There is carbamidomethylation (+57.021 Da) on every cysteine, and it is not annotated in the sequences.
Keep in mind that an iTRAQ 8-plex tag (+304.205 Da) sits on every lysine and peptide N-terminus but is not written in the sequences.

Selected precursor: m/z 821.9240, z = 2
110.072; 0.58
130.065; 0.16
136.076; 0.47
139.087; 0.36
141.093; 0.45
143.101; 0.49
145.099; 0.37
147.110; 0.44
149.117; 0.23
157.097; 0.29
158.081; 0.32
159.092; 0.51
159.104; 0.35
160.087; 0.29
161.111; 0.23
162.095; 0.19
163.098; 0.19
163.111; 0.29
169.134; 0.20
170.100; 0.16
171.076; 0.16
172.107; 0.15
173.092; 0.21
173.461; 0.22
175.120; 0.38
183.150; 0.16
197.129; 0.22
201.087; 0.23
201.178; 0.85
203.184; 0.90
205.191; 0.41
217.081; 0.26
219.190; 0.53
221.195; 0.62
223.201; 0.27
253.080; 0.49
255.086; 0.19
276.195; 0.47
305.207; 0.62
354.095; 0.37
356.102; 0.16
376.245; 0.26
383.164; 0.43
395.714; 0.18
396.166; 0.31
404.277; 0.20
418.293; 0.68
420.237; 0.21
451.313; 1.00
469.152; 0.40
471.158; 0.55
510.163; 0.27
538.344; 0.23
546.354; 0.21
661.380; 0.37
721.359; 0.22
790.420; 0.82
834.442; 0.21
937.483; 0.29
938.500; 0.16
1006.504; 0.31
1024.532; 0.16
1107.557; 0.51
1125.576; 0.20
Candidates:
* IGADEFSTLVAES, very strong, 99%
Chemical formula: C65[13C]7H115N16[15N]O26 | Calculated mass: 1641.8404 Da | Mass error: -4.3 ppm | Intensity explained: 17% | Bond coverage: 7 of 12 | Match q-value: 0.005
Annotated peaks:
  418.293 b1
  546.354 b3
  661.380 b4
  790.420 b5
  937.483 b6
  1024.532 b7
  1125.576 b8
  217.081 y2-H2O
  1006.504 b7-H2O
  1107.557 b8-H2O

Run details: The analysed material came from Sus scrofa domesticus. Experimental condition: run type: fraction series; strain: Duroc x Landrace x Large White crossbred; material: longissimus dorsi skeletal muscle; multiplexed diets: control (1.31% lysine), lysine deficiency (0.83% lysine), lysine rescue, pooled reference; fraction: 10. enzyme=trypsin. MS2 spectra: HCD, acquired on Orbitrap Fusion.